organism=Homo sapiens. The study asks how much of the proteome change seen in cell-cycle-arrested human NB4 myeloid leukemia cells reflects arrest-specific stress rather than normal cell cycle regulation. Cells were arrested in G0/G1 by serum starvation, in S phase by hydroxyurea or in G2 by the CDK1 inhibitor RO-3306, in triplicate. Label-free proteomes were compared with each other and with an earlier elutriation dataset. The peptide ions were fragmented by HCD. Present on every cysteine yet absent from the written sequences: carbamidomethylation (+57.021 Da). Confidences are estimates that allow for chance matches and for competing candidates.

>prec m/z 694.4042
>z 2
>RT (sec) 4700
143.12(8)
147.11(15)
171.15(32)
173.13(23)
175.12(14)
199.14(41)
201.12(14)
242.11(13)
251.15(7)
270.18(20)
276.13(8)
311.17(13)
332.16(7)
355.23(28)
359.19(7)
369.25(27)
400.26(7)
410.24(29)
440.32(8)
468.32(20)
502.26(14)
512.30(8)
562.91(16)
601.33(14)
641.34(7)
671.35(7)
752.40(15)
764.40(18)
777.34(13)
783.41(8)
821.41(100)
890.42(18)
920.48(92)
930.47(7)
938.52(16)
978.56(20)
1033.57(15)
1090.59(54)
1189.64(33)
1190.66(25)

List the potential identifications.
VVVGIVGYVETPR, 0.99

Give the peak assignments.
  175.12 y1
  502.26 y4
  601.33 y5
  764.40 y6
  821.41 y7
  920.48 y8
  1033.57 y9
  1090.59 y10
  199.14 b2
  355.23 b4
  468.32 b5
  171.15 a2
  440.32 a5
  270.18 int. VGI
  369.25 int. VVGI

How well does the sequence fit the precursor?
Expected m/z 694.4008; deviation +4.9 ppm.

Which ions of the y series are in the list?
y1, y4, y5, y6, y7, y8, y9 and y10.

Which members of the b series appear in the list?
b2, b4 and b5.